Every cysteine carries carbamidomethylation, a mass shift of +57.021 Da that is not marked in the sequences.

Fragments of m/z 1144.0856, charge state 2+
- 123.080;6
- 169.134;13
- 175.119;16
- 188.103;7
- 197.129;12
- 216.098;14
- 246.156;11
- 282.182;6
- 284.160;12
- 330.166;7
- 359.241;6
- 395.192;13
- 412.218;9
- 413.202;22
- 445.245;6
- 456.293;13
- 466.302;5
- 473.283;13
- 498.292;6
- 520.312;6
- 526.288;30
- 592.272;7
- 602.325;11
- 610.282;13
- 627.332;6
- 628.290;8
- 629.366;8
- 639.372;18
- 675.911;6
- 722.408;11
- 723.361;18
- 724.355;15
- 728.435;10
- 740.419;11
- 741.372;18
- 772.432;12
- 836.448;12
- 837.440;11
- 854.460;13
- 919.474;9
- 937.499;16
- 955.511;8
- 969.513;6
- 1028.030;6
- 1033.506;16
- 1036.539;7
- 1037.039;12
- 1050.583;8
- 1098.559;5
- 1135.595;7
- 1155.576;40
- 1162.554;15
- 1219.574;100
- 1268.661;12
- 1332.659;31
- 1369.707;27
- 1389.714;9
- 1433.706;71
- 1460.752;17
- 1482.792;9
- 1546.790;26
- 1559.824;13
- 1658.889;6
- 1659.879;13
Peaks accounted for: 169.134 int. PV-CO; 175.119 y1; 188.103 a2; 197.129 int. PV; 216.098 b2; 246.156 y2; 284.160 int. PVS; 330.166 int. SEL; 359.241 y3; 395.192 b4-NH3; 412.218 b4; 413.202 int. PVSE; 473.283 y4; 526.288 int. PVSEL; 602.325 y5; 628.290 b6; 639.372 int. PVSELI; 723.361 b7-H2O; 724.355 b7-NH3; 741.372 b7; 772.432 y7; 836.448 b8-H2O; 837.440 b8-NH3; 854.460 b8; 919.474 y8; 937.499 b9-H2O; 955.511 b9; 969.513 y9-CH4SO; 1028.030 y19-NH3++; 1033.506 y9; 1036.539 y19++; 1037.039 y19++ isotope; 1050.583 b10-H2O; 1098.559 y10-CH4SO; 1155.576 y11-CH4SO; 1162.554 y10; 1219.574 y11; 1268.661 y12-CH4SO; 1332.659 y12; 1369.707 y13-CH4SO; 1433.706 y13; 1482.792 y14-CH4SO; 1546.790 y14; 1659.879 y15
First choice: NTPVSELITLGENM(+15.99)GLENLAR
ID confidence: 99%
Modifications: oxidation on M14; Chemical formula: C96H163N27O35S; Monoisotopic mass: 2286.1526 Da; Error: +1.8 ppm; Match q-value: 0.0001; Precursor neutral mass: 2286.157 Da; Order not fixed by the main ion series: N1-T2, P3-V4, S5-E6, G15-L16

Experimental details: The protease here was trypsin. Which instrument and fragmentation? Orbitrap Exploris 480 and HCD.